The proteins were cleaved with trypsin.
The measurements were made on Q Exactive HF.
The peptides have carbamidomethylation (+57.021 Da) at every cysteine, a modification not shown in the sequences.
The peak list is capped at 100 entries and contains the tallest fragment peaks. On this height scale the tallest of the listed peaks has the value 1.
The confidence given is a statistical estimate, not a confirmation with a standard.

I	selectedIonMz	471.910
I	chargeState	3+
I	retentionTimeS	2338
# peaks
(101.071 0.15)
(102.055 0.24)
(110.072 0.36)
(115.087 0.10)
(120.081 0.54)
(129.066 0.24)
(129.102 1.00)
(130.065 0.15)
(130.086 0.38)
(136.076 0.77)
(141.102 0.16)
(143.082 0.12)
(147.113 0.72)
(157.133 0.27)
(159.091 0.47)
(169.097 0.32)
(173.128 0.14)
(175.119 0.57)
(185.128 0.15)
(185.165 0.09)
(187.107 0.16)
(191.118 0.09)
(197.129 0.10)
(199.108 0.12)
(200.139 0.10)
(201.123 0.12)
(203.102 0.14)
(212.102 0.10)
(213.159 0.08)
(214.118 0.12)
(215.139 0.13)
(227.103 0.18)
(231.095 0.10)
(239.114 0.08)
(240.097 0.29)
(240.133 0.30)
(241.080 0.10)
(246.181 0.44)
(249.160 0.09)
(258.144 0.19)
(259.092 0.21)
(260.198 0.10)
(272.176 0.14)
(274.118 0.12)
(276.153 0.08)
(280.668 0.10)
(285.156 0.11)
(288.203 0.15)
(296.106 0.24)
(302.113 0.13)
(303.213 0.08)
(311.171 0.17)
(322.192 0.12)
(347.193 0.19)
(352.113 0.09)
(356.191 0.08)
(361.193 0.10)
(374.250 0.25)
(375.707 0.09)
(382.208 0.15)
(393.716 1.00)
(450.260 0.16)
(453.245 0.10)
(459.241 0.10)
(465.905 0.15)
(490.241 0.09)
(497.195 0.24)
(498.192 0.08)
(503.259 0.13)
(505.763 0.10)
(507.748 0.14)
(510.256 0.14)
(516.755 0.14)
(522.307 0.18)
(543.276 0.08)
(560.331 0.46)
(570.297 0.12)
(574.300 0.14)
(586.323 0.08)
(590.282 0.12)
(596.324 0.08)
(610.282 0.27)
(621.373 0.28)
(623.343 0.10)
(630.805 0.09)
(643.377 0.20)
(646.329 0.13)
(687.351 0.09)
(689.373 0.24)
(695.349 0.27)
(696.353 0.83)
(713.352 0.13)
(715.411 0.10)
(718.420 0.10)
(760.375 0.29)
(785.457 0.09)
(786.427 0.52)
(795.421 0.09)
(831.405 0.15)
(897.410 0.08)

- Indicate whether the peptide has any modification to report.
  No.

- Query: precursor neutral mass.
  Neutral mass = 3 × (m/z − 1.00728) = 1412.708 Da.

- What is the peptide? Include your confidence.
  QQEELPEWAKR
Conf.: very high, 99%

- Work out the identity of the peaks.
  [(393.716, "y6++"), (175.119, "y1"), (786.427, "y6"), (159.091, "imm W"), (560.331, "y4"), (240.097, "b2-NH3"), (610.282, "b5-H2O"), (374.250, "y3"), (497.195, "b4-H2O"), (102.055, "imm E"), (689.373, "y5"), (450.260, "y7++"), (101.071, "a1"), (465.905, "precursor-H2O+++"), (570.297, "y9-H2O++"), (280.668, "y4++"), (303.213, "y2"), (239.114, "b2-H2O")]

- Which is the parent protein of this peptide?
  Uncharacterized protein (A0A7M7Q970), residues 223 to 233 (other genes whose proteins hold it: 2).

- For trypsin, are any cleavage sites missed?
  After K10; 1 in total.